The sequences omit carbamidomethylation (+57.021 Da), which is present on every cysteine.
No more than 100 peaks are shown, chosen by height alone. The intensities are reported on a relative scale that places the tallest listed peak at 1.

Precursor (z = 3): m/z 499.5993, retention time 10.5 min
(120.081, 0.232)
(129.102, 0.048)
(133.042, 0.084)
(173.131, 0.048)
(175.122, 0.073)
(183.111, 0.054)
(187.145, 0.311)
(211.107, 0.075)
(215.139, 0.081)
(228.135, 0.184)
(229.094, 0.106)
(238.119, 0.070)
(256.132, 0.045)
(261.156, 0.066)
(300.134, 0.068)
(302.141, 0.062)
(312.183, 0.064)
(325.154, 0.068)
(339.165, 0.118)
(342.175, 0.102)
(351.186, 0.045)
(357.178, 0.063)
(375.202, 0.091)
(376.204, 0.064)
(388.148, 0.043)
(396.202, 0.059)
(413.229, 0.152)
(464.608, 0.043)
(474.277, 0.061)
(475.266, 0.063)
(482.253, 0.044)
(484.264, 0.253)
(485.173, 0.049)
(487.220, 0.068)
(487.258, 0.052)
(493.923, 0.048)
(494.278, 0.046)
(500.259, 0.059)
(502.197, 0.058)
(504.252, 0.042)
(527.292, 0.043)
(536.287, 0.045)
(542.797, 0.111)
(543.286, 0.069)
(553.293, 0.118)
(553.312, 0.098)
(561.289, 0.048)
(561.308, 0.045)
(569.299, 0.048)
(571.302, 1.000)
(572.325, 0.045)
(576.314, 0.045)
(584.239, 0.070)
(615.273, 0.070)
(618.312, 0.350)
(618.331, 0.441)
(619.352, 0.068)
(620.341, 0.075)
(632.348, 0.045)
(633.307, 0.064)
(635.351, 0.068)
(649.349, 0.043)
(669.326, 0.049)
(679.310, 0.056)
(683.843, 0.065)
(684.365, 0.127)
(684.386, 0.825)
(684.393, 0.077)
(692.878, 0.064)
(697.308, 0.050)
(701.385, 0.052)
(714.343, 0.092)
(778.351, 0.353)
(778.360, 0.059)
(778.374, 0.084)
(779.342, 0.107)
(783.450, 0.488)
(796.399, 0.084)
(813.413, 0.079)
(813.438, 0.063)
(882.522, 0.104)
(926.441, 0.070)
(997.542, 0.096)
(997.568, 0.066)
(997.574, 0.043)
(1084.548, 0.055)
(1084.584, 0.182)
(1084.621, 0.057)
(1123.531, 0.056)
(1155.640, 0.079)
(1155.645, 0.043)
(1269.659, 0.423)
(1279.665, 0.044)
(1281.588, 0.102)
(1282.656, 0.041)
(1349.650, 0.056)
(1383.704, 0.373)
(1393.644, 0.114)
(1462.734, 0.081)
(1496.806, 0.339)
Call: INNASDVVLSATHR - 99%
Modifications: none
Precursor mass error: +1.2 ppm
Explained intensity: 47%
Cleavages seen: 13 of 13
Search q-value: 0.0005
Species: Strongyloides stercoralis
Neutral mass: 1495.776 Da
Order not fixed by the main ion series: none
Peaks accounted for:
175.122,y1
211.107,b2-NH3
228.135,b2
229.094,int NN
312.183,y2
325.154,b3-NH3
342.175,b3
388.148,int NASD
396.202,y3-NH3
413.229,y3
484.264,y4
493.923,precursor-NH3+++
542.797,y10++
553.293,y5-H2O
569.299,y11-H2O++
571.302,y5
615.273,b6
683.843,y13-NH3++
684.386,y6
697.308,b7-NH3
714.343,b7
783.450,y7
796.399,b8-NH3
813.413,b8
882.522,y8
997.542,y9
1084.548,b11
1084.584,y10
1269.659,y12
1383.704,y13

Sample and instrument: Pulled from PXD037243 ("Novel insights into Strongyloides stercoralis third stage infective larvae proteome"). The origin of the sample is Strongyloides stercoralis. Experimental condition: material: infective third-stage larvae (iL3); time: 3 days agar plate culture; extract: RapiGest SF in TEAB lysate, tryptic digest. The proteins had been digested by trypsin. Instrument of acquisition: TripleTOF 5600.